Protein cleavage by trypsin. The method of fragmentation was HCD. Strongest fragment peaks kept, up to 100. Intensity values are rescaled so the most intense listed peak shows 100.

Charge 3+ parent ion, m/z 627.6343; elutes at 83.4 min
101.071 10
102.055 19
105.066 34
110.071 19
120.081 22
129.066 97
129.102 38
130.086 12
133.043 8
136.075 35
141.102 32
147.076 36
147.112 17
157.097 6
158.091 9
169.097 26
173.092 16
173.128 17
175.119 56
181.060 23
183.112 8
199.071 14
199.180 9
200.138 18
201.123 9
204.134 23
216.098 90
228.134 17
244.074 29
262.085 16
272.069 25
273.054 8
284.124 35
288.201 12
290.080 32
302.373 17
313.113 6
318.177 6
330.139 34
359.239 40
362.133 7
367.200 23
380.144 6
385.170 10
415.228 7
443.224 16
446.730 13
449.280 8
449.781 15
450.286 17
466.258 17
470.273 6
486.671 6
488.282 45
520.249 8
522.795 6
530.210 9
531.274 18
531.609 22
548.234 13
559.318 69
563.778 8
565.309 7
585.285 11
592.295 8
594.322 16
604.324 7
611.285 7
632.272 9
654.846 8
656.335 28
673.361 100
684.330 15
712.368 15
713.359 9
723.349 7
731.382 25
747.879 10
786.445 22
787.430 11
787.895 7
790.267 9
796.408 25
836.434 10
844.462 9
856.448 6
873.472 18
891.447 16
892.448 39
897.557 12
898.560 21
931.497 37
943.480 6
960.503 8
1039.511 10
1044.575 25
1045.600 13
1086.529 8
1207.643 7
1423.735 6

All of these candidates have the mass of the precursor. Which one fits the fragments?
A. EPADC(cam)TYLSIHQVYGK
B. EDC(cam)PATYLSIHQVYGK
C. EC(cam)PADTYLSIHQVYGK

C, i.e. EC(cam)PADTYLSIHQVYGK.

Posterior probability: 0.99
Fragment annotation: imm(Q) 101.071, a1 102.055, imm(H) 110.071, y1-H2O 129.102, y1-NH3 130.086, imm(C(cam)) 133.043, imm(Y) 136.075, y1 147.112, y2 204.134, a2 262.085, b2-H2O 272.069, internal PAD 284.124, b2 290.080, internal DTY-H2O 362.133, y3 367.200, internal DTY 380.144, internal PADT 385.170, y4 466.258, y9^2 522.795, y14^3 531.274, y14^3 iso1 531.609, internal PADTY 548.234, y5 594.322, y10^2 604.324, y11^2 654.846, y12^2 712.368, y6 731.382, y13^2 747.879, y14-NH3^2 787.895, y14^2 796.408, y7 844.462, y8 931.497, y9 1044.575, y10 1207.643, y12 1423.735